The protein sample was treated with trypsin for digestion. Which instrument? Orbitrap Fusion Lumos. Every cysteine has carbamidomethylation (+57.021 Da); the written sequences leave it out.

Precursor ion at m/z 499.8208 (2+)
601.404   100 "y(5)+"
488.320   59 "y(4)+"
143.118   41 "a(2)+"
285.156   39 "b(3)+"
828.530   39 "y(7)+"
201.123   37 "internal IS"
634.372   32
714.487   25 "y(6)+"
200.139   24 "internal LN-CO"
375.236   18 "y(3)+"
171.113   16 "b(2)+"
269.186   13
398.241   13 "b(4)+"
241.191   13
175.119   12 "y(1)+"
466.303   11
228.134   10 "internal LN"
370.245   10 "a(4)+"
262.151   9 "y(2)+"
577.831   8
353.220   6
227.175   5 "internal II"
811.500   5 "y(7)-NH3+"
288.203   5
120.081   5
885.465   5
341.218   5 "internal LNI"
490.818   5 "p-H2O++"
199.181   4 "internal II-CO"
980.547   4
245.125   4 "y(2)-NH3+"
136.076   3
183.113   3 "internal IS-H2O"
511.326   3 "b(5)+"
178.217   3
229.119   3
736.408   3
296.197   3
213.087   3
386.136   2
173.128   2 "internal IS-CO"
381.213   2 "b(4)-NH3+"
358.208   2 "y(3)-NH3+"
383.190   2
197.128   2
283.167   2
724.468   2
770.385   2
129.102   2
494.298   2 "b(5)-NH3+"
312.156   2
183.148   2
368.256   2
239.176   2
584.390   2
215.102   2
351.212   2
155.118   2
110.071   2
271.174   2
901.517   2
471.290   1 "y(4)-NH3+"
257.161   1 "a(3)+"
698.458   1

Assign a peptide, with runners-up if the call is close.
1. GLNIILISR (very strong)

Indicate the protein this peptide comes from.
Inactive hydroxysteroid dehydrogenase-like protein 1 (HSDL1, Q3SXM5), residues 91 to 99.

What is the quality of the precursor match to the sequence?
Calculated m/z: 499.8215; error: -1.4 ppm.

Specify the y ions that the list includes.
y1, y2, y3, y4, y5, y6 and y7.

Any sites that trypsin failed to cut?
No site was missed.